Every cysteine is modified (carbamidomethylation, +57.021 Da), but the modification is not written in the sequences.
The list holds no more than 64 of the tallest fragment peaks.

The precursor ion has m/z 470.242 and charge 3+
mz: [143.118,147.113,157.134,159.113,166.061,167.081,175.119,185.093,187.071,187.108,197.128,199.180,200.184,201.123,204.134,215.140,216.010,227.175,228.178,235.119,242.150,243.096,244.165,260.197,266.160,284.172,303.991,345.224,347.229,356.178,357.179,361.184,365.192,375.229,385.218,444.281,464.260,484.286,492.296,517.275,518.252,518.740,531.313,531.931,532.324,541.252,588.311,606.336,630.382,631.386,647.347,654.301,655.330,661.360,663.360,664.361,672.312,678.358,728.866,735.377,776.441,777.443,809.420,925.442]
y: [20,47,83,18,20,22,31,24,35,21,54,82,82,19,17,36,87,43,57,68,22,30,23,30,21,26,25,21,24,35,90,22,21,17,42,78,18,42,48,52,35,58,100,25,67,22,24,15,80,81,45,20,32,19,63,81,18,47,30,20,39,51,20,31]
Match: ELLQDYYVTHK
Certainty: highly likely, 90%
Elemental formula: C65H97N15O20
Calculated mass: 1407.7034 Da
Intensity explained: 15%
Bonds covered: 5 of 10
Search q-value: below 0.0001
Neutral mass: 1407.704 Da
Residues whose order the peaks leave open: E1-Y6
Fragment annotation:
* 518.740 = y8-NH3 2+
* 147.113 = y1
* 647.347 = y5
* 484.286 = y4
* 385.218 = y3
* 215.140 = a2
* 518.252 = y8-H2O 2+
* 925.442 = b7
* 284.172 = y2
* 266.160 = y2-H2O
Probably mixed in: LNHVAAGLVSPSLK (3+), giving y2 260.197, y3 347.229, b3 365.192, y4 444.281, b4 464.260, y5 531.313, b6 606.336, y6 630.382, b7 663.360, b8 776.441

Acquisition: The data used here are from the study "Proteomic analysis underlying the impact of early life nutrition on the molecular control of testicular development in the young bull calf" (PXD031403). Sampled organism(s): Bos taurus. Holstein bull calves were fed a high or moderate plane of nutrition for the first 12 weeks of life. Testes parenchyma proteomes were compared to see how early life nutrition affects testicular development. Sample details: material: testes parenchyma. Digestion: trypsin. Mass spectrometer Q Exactive, fragmentation HCD.